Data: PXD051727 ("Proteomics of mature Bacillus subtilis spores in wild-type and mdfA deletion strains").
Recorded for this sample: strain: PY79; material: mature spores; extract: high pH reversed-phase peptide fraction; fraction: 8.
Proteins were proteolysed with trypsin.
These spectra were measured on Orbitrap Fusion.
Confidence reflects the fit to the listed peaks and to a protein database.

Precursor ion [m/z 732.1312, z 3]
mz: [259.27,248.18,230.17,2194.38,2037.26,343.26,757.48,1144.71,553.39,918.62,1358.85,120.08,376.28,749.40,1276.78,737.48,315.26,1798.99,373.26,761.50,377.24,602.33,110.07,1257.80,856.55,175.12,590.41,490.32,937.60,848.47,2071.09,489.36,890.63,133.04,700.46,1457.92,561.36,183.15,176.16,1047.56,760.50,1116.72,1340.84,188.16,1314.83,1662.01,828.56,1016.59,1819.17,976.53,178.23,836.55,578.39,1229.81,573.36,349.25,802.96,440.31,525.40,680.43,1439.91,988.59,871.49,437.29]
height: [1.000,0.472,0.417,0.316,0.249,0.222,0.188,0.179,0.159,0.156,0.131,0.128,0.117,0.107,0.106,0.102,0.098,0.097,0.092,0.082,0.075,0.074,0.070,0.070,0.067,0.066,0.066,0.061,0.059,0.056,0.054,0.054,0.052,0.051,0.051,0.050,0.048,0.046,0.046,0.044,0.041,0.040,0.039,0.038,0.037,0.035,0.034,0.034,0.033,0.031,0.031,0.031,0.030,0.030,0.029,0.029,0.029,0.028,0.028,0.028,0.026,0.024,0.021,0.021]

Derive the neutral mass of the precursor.
2193.372 Da = 3 × (m/z − 1.00728).

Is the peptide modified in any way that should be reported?
Yes, the peptide has a TMT 6/10/11-plex tag on the N-terminus, a TMT 6/10/11-plex tag on K4 and a TMT 6/10/11-plex tag on K13.

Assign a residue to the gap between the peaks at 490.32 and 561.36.
The gap comes to 71.04. The residue that fits is alanine (A), residue mass 71.04.

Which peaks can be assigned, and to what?
376.28 y1 +K(+229.16), 489.36 y2 +L, 590.41 y3 +T, 737.48 y4 +F, 836.55 y5 +V, 937.60 y6 +T, 1276.78 y9 +PEI, 377.24 b1 +(+229.16)-F, 490.32 b2 +L, 561.36 b3 +A, 918.62 b4 +K(+229.16), 1144.71 b6 +PE, 1257.80 b7 +I, 1358.85 b8 +T, 1457.92 b9 +V, 1340.84 b8-H2O, 1439.91 b9-H2O, 349.25 a1, 890.63 a4, 1116.72 a6, 1229.81 a7, 120.08 imm(F), 230.17 whole tag

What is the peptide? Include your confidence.
1. (+229.16)-FLAK(+229.16)PEITVFTLK(+229.16) (0.99)